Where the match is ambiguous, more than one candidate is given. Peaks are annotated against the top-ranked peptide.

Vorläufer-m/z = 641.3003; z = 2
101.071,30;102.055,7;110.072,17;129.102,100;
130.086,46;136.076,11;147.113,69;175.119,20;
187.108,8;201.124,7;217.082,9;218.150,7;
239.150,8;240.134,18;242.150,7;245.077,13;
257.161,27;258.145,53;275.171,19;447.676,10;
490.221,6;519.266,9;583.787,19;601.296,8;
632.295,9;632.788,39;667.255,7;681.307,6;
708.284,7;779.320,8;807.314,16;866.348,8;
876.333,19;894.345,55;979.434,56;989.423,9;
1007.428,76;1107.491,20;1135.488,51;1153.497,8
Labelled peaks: no ion series assigned
Candidates, best first: no confident match
Precursor neutral mass: 1280.586 Da

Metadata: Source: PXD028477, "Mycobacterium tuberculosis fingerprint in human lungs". Species in the dataset: Homo sapiens and Mycobacterium tuberculosis H37Rv. Experimental condition: material: exhaled breath condensate; extract: total protein, trypsin digest. The digestion used trypsin. Acquired on Q Exactive HF-X.